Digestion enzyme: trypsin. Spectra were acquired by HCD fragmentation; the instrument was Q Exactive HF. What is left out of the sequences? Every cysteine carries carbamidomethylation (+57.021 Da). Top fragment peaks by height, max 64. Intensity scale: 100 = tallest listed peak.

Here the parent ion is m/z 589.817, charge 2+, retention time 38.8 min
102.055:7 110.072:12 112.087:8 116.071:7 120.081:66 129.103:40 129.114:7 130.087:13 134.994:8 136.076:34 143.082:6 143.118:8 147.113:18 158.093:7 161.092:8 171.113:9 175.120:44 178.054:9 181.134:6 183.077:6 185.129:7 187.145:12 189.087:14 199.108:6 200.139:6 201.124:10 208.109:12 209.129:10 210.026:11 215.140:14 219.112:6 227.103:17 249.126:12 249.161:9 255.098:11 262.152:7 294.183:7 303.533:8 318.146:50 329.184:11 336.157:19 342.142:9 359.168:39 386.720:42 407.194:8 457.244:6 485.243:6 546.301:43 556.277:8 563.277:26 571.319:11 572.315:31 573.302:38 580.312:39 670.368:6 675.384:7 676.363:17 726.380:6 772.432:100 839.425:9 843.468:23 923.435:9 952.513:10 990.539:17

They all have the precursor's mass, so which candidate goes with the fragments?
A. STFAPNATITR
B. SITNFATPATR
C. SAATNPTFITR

Candidate A. Number of matched b and y ions: 10 for A, 4 for B and 2 for C.

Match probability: 0.99
Fragment matches:
112.087	immonium R-NH3
120.081	immonium F
129.114	immonium R
158.093	y1-NH3
161.092	a2
175.120	y1
187.145	int TI-CO
189.087	b2
215.140	int TI
219.112	int FA
249.126	int TF
318.146	b3-H2O
329.184	y6-H2O++
336.157	b3
386.720	y7++
407.194	b4
546.301	y10++
675.384	y6
772.432	y7
843.468	y8
990.539	y9